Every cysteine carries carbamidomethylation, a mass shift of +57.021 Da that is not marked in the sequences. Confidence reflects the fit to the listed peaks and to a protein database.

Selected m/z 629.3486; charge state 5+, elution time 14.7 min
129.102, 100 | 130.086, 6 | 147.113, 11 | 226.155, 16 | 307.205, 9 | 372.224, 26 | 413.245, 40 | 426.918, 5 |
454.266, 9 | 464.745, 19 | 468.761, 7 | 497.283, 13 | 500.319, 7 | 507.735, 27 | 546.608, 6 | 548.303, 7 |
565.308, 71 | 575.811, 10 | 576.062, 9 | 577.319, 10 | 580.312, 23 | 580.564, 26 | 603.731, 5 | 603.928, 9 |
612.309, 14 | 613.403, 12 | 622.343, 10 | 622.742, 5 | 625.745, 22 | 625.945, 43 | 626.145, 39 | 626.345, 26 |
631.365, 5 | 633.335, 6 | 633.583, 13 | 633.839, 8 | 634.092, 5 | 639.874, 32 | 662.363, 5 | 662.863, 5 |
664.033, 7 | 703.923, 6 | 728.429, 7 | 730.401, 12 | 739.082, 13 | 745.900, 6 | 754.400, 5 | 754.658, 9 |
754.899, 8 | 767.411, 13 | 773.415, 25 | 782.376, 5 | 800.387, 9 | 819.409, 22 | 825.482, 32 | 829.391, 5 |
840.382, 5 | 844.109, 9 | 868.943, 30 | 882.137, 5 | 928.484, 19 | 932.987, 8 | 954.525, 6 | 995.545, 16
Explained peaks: {"147.113": "y1", "372.224": "y3", "500.319": "y4", "613.403": "y5", "307.205": "y5^2", "728.429": "y6", "825.482": "y7", "413.245": "y7^2", "954.525": "y8", "639.874": "y11^2", "426.918": "y11^3", "703.923": "y12^2", "995.545": "y17^2", "664.033": "y17^3", "739.082": "y19^3", "497.283": "b4", "612.309": "b5", "800.387": "b7", "928.484": "b8", "464.745": "b8^2", "577.319": "b10^2", "819.409": "b14^2", "546.608": "b14^3", "868.943": "b15^2", "932.987": "b16^2", "730.401": "b19^3", "773.415": "b20^3", "844.109": "b22^3", "129.102": "y1-18", "130.086": "y1-17", "468.761": "y8-18^2", "631.365": "y11-17^2", "782.376": "b7-18", "625.745": "precursor-18^5", "625.945": "precursor-17^5", "226.155": "internal PK", "454.266": "internal EVKP", "626.145": "precursor-17^5 isotope", "626.345": "precursor-17^5 2nd isotope"}
Best match: RPKDDSTKPKPEEEVKPVKEPDIKPQK (99%)
Modifications: none
Monoisotopic mass: 3141.7034 Da
Matched intensity: 70%
Bonds covered: 15 of 26
Organism: Homo sapiens
Precursor neutral mass: 3141.707 Da
Residues the ladder does not order: R1-D4, S6-T7, P9-K10, P11-E14, P17-K19, P25-Q26

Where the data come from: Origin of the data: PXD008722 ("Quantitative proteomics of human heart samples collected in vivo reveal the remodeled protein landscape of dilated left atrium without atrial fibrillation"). Derived from Homo sapiens. Protease: trypsin. Fragmentation: HCD; instrument: Q Exactive.